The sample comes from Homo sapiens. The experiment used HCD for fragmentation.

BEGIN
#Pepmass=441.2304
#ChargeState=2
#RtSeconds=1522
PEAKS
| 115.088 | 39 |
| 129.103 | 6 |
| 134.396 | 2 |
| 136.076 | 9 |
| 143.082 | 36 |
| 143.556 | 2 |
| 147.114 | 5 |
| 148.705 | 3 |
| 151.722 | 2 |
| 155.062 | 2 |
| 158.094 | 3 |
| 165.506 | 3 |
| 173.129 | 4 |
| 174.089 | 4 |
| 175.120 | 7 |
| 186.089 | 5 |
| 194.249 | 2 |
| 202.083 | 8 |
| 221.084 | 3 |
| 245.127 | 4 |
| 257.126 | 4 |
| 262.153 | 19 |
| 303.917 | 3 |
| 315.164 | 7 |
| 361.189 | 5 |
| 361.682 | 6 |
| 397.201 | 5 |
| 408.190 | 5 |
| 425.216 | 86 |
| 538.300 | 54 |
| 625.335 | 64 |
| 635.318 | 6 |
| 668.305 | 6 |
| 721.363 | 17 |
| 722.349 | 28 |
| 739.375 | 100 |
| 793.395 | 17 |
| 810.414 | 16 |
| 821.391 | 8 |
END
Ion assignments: 175.120 = y1, 262.153 = y2, 425.216 = y3, 538.300 = y4, 625.335 = y5, 739.375 = y6, 810.414 = y7, 143.082 = b2, 257.126 = b3, 158.094 = y1-NH3, 245.127 = y2-NH3, 408.190 = y3-NH3, 721.363 = y6-H2O, 722.349 = y6-NH3, 361.189 = y6-H2O++, 361.682 = y6-NH3++, 793.395 = y7-NH3, 397.201 = y7-NH3++, 115.088 = a2, 174.089 = internal-NS-CO, 186.089 = internal-AN, 202.083 = internal-NS, 136.076 = Y immonium
What it could be:
1. AANSLYSR (prob. 99%)
Calculated monoisotopic mass: 880.4403 Da
Precursor mass error: +6.8 ppm
Share of listed intensity explained: 89%
Taxon: Homo sapiens
Precursor neutral mass: 880.446 Da
Residues whose order the peaks leave open: none